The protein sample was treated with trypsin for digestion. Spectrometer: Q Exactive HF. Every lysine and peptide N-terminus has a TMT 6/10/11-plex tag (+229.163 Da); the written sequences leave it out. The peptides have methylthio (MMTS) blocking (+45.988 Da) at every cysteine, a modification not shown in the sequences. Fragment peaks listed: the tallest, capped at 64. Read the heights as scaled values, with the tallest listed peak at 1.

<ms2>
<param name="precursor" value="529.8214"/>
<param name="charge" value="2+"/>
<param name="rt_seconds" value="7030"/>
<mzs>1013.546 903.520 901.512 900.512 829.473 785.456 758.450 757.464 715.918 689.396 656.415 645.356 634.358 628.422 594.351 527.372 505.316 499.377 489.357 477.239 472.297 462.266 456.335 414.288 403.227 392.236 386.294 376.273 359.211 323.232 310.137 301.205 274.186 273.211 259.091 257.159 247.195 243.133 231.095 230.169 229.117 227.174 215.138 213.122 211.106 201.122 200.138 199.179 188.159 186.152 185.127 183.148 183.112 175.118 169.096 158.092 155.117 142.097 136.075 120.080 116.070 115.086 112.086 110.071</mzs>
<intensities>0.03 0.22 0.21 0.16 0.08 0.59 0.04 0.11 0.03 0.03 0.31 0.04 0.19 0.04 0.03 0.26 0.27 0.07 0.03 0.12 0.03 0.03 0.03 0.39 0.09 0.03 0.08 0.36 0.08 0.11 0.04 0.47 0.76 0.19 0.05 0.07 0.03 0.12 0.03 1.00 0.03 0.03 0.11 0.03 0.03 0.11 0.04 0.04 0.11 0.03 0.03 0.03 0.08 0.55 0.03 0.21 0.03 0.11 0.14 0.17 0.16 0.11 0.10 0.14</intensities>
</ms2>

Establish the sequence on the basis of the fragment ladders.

The precursor at m/z 529.8214 with charge 2+ has a neutral mass of 1057.628 Da.

y series, reading in from the C-terminus, initial value water plus a proton (19.018):
y1 175.118: +156.100 = R
y2 274.186: +99.068 = V
y3 403.227: +129.041 = E
y5 645.356: +242.129 = perhaps E + L/I (order unknown)
Mass difference, last y ion to MH+: 413.28 = perhaps A + L/I, after taking off the terminal +229.16 (order unknown)

The b ladder begins at 1.007 (a proton) and is read from the N-terminus:
b1 301.205: +300.198 = A with the terminal +229.16
b2 414.288: +113.083 = L/I
b3 527.372: +113.084 = L/I
b4 656.415: +129.043 = E
b5 785.456: +129.041 = E
The last b ion falls 255.17 short of MH+ minus water, which corresponds to perhaps R + V (order unknown)

Matched to ALLEEVR, 1057.633 Da calc. Telling L from I takes more than these masses.

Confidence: almost certain, 99%
Peaks accounted for:
Imm-R-NH3: 112.086
y1-NH3: 158.092
y1: 175.118
internal LL-CO: 199.179
internal EV-CO: 201.122
internal EV-H2O: 211.106
internal LE-CO: 215.138
internal LL: 227.174
internal EV: 229.117
whole tag: 230.169
internal EE-CO: 231.095
internal LE: 243.133
y2-NH3: 257.159
internal EE: 259.091
a1: 273.211
y2: 274.186
b1: 301.205
a2: 386.294
y3: 403.227
b2: 414.288
a3: 499.377
b3: 527.372
a4: 628.422
y5: 645.356
b4: 656.415
a5: 757.464
b5: 785.456